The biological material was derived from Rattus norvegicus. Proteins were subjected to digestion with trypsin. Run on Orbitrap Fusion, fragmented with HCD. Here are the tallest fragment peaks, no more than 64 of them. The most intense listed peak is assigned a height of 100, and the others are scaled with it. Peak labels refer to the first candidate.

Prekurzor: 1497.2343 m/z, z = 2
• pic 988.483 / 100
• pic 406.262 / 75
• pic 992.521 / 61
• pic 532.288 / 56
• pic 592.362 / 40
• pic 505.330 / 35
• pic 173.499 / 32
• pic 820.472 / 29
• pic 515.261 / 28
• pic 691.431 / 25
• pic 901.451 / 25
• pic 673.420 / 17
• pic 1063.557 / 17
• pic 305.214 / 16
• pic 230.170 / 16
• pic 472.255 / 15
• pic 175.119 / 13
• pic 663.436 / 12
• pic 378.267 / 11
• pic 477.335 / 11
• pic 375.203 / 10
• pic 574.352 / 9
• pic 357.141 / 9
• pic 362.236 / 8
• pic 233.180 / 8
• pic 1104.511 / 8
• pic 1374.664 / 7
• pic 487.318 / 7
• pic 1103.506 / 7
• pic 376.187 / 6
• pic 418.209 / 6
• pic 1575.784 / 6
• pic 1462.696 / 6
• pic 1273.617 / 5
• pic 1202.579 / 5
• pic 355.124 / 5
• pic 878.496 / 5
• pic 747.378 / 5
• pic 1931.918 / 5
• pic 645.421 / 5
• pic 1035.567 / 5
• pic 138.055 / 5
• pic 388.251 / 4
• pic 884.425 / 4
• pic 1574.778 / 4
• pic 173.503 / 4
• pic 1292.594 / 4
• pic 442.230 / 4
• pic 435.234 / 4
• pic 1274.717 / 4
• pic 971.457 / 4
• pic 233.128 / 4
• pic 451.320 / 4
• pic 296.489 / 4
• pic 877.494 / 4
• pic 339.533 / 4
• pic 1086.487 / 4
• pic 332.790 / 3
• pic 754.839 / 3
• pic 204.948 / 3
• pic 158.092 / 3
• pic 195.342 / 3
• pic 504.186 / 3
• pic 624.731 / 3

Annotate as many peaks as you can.
175.119 (y1 +R) | 435.234 (y3 +PY) | 532.288 (y4 +P) | 747.378 (y6 +SQ) | 901.451 (y8 +PG) | 988.483 (y9 +S) | 1103.506 (y10 +D) | 1202.579 (y11 +V) | 1273.617 (y12 +A) | 1374.664 (y13 +T) | 1574.778 (y15 +LS) | 406.262 (b1 +[TMTpro]-T) | 505.330 (b2 +V) | 592.362 (b3 +S) | 691.431 (b4 +V) | 820.472 (b5 +E) | 877.494 (b6 +G) | 992.521 (b7 +D) | 1063.557 (b8 +A) | 158.092 (y1-NH3) | 418.209 (y3-NH3) | 515.261 (y4-NH3) | 884.425 (y8-NH3) | 971.457 (y9-NH3) | 1086.487 (y10-NH3) | 487.318 (b2-H2O) | 574.352 (b3-H2O) | 673.420 (b4-H2O) | 378.267 (a1) | 477.335 (a2) | 663.436 (a4) | 1035.567 (a8) | 357.141 (int. PGSD) | 305.214 (intact tag) | 1104.511 (y10 13C) | 1575.784 (y15 13C)

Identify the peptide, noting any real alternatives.
[TMTpro]-TVSVEGDAPGSDLSTAVDSPGSQPPYR 99%

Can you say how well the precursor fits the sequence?
The deviation from the calculated m/z of 1497.2366 is -1.5 ppm.

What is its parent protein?
IQ motif and Sec7 domain ArfGEF 2 (Iqsec2, A0A8I6GKX8), residues 244 to 270.

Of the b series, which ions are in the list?
b1, b2, b3, b4, b5, b6, b7 and b8.

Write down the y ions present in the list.
y1, y3, y4, y6, y8, y9, y10, y11, y12, y13 and y15.